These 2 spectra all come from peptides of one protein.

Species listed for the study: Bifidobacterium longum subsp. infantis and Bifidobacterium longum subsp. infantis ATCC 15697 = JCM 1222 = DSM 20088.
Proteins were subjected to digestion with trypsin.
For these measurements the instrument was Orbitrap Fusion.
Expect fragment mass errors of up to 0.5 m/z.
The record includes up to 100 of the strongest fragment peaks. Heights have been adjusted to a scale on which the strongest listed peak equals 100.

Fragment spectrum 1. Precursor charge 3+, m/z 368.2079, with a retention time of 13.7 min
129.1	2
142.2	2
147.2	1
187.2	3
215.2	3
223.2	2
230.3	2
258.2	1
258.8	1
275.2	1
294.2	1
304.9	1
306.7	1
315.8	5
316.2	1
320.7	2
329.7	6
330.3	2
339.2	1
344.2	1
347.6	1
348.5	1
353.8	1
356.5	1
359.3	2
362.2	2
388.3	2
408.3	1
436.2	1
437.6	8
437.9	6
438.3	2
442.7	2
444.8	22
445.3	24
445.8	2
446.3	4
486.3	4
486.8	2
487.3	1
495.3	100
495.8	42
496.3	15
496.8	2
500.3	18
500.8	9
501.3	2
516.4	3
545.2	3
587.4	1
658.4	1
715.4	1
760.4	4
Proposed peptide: ITKDEAGLQK [secure]
Matched peaks: 129.1 (y(1)-H2O), 187.2 (a(2)), 215.2 (b(2)), 320.7 (b(6)-H2O++), 329.7 (b(6)++), 444.8 (y(8)++), 445.3 (y(4)), 486.3 (y(9)-H2O++), 495.3 (y(9)++), 516.4 (y(5)), 760.4 (y(7))

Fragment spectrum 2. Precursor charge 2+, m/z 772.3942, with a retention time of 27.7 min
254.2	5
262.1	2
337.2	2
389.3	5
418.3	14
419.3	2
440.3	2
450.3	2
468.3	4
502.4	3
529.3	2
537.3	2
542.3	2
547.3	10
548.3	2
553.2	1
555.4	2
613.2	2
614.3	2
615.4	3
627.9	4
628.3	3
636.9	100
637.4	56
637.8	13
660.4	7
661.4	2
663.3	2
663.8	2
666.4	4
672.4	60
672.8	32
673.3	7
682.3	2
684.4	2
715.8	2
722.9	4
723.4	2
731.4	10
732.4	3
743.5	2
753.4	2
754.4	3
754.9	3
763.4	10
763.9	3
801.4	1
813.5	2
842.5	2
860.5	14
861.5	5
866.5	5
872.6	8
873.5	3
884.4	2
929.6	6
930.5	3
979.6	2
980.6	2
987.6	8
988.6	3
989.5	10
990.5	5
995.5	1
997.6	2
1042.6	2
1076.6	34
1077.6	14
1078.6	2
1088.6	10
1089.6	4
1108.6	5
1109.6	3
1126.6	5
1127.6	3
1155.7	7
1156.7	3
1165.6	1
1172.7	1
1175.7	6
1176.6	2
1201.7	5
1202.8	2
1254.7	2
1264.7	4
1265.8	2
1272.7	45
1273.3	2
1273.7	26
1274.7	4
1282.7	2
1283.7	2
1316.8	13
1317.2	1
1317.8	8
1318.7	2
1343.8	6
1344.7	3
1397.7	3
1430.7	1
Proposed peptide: LSAPVSEEALEGVDK [secure]
Matched peaks: 254.2 (b(3)-H2O), 262.1 (y(2)), 418.3 (y(4)), 419.3 (y(4) 13C), 450.3 (b(5)-H2O), 468.3 (b(5)), 547.3 (y(5)), 548.3 (y(5) 13C), 636.9 (y(12)++), 660.4 (y(6)), 661.4 (y(6) 13C), 666.4 (b(7)-H2O), 672.4 (y(13)++), 684.4 (b(7)), 731.4 (y(7)), 732.4 (y(7) 13C), 763.4 (p-H2O++), 813.5 (b(8)), 860.5 (y(8)), 861.5 (y(8) 13C), 866.5 (b(9)-H2O), 884.4 (b(9)), 979.6 (b(10)-H2O), 989.5 (y(9)), 990.5 (y(9) 13C), 997.6 (b(10)), 1076.6 (y(10)), 1077.6 (y(10) 13C), 1108.6 (b(11)-H2O), 1109.6 (b(11)-H2O 13C), 1126.6 (b(11)), 1127.6 (b(11) 13C), 1155.7 (a(12)), 1175.7 (y(11)), 1176.6 (y(11) 13C), 1264.7 (b(13)-H2O), 1265.8 (b(13)-H2O 13C), 1272.7 (y(12)), 1282.7 (b(13)), 1343.8 (y(13)), 1344.7 (y(13) 13C), 1397.7 (b(14))

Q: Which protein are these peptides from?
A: Fructose-6-phosphate phosphoketolase (Blon_1722, B7GSW8, Bifidobacterium longum).

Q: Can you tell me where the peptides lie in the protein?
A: LSAPVSEEALEGVDK (13-27), ITKDEAGLQK (119-128).

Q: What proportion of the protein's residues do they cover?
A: 3% of the protein: 25 of 825 residues.